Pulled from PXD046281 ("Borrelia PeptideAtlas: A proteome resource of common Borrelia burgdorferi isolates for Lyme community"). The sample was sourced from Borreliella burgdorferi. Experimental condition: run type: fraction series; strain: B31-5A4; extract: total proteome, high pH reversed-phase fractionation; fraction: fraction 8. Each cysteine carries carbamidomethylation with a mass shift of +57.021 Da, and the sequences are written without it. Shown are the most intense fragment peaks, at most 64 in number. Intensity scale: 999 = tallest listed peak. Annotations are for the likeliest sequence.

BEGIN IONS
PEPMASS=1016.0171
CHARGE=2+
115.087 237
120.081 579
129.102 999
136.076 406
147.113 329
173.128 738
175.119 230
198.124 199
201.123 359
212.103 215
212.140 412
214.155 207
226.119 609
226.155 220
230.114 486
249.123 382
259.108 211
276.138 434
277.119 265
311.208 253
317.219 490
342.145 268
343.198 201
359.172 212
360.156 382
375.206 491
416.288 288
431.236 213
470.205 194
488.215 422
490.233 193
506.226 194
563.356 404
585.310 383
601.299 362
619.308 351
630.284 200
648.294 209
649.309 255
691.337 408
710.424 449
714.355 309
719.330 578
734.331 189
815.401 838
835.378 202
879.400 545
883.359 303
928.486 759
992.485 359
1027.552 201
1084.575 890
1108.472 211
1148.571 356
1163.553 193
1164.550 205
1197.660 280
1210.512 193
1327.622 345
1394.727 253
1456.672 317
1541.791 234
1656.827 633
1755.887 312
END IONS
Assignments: y1 = 147.113, y3 = 317.219, y4 = 416.288, y5 = 563.356, y6 = 710.424, y12 = 1394.727, y13 = 1541.791, y14 = 1656.827, y15 = 1755.887, b2 = 276.138, b3 = 375.206, b4 = 490.233, y1-H2O = 129.102, b2-CH4SO = 212.140, b2-NH3 = 259.108, b3-CH4SO = 311.208, internal KVD = 343.198, imm F = 120.081
Plausible peptides:
1. M[+15.9949]KVDFDDLNNIFFVGIK | 99%
PTMs: oxidation on M1
Elemental formula: C94H143N21O27S
Intensity explained: 31%
Bonds covered: 9 of 16
Neutral mass: 2030.020 Da